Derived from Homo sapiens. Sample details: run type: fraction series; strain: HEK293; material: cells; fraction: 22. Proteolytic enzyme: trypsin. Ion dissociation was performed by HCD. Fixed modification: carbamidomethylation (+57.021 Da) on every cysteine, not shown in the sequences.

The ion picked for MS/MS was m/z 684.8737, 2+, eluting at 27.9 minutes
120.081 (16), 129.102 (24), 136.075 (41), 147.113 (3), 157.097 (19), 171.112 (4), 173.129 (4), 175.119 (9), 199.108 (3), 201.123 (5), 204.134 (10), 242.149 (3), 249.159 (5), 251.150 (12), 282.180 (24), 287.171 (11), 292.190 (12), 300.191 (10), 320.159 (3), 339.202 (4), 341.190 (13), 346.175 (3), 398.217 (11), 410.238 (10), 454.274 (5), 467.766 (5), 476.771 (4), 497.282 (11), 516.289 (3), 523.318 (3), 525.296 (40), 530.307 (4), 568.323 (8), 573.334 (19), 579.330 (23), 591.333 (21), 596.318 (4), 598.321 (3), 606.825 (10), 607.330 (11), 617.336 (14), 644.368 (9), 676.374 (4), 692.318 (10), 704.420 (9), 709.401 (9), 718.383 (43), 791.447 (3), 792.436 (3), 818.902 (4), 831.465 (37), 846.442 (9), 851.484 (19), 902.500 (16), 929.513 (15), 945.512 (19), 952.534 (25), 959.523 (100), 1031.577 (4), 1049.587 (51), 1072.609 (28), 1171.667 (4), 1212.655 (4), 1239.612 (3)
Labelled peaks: 120.08 (F immonium) | 129.10 (a_1) | 136.08 (Y immonium) | 147.11 (y_1) | 157.10 (b_1) | 204.13 (y_2) | 320.16 (b_2) | 341.19 (y_3) | 346.18 (PTF internal) | 398.22 (FLH internal) | 454.27 (y_4) | 467.77 (y_8-H2O++) | 476.77 (y_8++) | 516.29 (y_9-H2O++) | 525.30 (y_9++) | 591.33 (y_5) | 596.32 (PTFLH internal) | 598.32 (y_10-NH3++) | 606.83 (y_10++) | 607.33 (y_10++ isotope) | 704.42 (y_6) | 709.40 (PTFLHL internal) | 851.48 (y_7) | 952.53 (y_8) | 1031.58 (y_9-H2O) | 1049.59 (y_9) | 1212.66 (y_10)
Proposed peptides:
1. (carb)-IYPTFLHLHGK (0.99)
Modified residues: carbamylation on the N-terminus
Chemical formula: C66H97N17O15
Calculated monoisotopic mass: 1367.7350 Da
Mass error: -1.6 ppm
Intensity explained: 42%
Bond coverage: 10 of 10
Organism: Homo sapiens
Order not shown by the fragments: none